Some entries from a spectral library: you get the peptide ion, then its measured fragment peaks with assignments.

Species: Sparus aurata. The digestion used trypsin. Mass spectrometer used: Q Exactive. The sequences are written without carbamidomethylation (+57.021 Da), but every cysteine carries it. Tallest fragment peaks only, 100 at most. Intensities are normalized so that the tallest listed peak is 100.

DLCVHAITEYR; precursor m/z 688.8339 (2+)
110.072  72 H immonium, 120.081  24, 123.068  25
127.087  29, 129.103  57, 133.043  59 C(cam) immonium
136.076  31 Y immonium, 155.082  26, 173.092  52
175.119  53 y1, 189.501  26, 196.553  31
201.087  100, 201.123  26 a2, 213.159  26
226.215  26, 243.135  25, 254.579  26
307.144  27, 310.188  26, 328.150  29
334.444  33, 336.294  24, 338.181  40 y2
371.193  77, 522.249  33, 568.273  38 y4
681.356  34 y5, 682.744  28, 696.312  31 b6
752.392  94 y6, 786.229  38, 793.383  72
821.417  61, 889.451  73 y7, 892.452  80
1225.749  30
P(correct): 99%

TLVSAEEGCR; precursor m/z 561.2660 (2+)
78.417  1, 83.766  1, 84.045  6 E-H2O immonium
84.081  8, 86.097  23 L/I immonium, 92.486  2
101.071  10, 102.055  3 E immonium, 110.072  6
110.322  1, 117.102  2, 117.533  1
120.081  1, 129.066  4, 129.102  9
130.086  3, 133.043  2 C(cam) immonium, 136.076  3
141.065  2 internal SA-H2O, 141.102  1, 143.118  3
147.076  1, 147.113  4, 155.081  2
158.092  2 y1-NH3, 159.076  1 internal SA, 159.113  6 internal VS-CO
169.097  2 internal VS-H2O, 169.133  2, 171.113  2
175.119  10 y1, 175.199  1, 181.075  1
183.112  2, 185.092  2, 185.164  8 internal LV-CO
187.107  10 internal VS, 187.144  100 a2, 200.139  2
201.123  2, 212.102  1, 213.159  4 internal LV
215.139  60 b2, 217.140  1, 226.118  2
228.134  4, 240.098  2, 244.129  3
244.166  2, 269.124  2, 269.171  1
269.186  2, 314.207  5 b3, 315.166  2
333.175  2, 337.185  2, 355.196  2
375.144  1 y3-NH3, 388.194  2, 392.170  9 y3
416.192  2, 444.243  2, 472.271  2 b5
519.160  2, 521.213  10 y4, 535.309  2
572.276  2, 611.324  2, 640.727  2
648.319  3, 649.322  3, 650.255  10 y5
721.290  16 y6, 748.387  3, 766.384  2
786.234  2, 790.311  2 y7-H2O, 808.323  42 y7
863.436  4, 907.391  25 y8
P(correct): 99%